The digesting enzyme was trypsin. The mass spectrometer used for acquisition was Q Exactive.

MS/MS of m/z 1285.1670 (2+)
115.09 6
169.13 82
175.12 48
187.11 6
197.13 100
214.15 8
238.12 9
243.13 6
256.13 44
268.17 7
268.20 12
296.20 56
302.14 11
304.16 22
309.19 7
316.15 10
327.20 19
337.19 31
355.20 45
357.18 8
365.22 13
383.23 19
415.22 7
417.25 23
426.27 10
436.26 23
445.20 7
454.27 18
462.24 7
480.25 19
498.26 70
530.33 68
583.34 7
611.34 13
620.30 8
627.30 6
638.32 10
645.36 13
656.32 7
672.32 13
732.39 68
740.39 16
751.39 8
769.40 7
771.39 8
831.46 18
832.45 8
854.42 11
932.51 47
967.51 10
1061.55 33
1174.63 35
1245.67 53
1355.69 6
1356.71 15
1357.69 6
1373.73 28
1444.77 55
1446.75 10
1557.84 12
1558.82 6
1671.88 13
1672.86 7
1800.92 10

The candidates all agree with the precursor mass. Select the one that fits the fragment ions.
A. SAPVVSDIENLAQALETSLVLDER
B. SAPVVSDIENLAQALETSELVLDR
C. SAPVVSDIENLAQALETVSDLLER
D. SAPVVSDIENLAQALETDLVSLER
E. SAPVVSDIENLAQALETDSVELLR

Best fit: C
Matches (b and y ions) = 17 for A, 16 for B, 21 for C, 18 for D and 17 for E.

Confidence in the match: secure
Identified fragments: 169.13 int PV-CO; 175.12 y1+; 187.11 int VS; 197.13 int PV; 238.12 b3-H2O+; 243.13 int IE; 256.13 b3+; 268.17 int APV; 296.20 int PVV; 302.14 int VSD; 304.16 y2+; 316.15 int SDI; 327.20 a4+; 337.19 b4-H2O+; 355.20 b4+; 357.18 int IEN; 383.23 int PVVS; 415.22 int VSDI; 417.25 y3+; 426.27 a5+; 436.26 b5-H2O+; 445.20 int SDIE; 454.27 b5+; 498.26 int PVVSD; 530.33 y4+; 611.34 int PVVSDI; 638.32 b7-H2O+; 645.36 y5+; 656.32 b7+; 732.39 y6+; 751.39 b8-H2O+; 769.40 b8+; 831.46 y7+; 932.51 y8+; 1061.55 y9+; 1174.63 y10+; 1245.67 y11+; 1355.69 y12-H2O+; 1356.71 y12-NH3+; 1373.73 y12+; 1444.77 y13+; 1557.84 y14+; 1671.88 y15+; 1800.92 y16+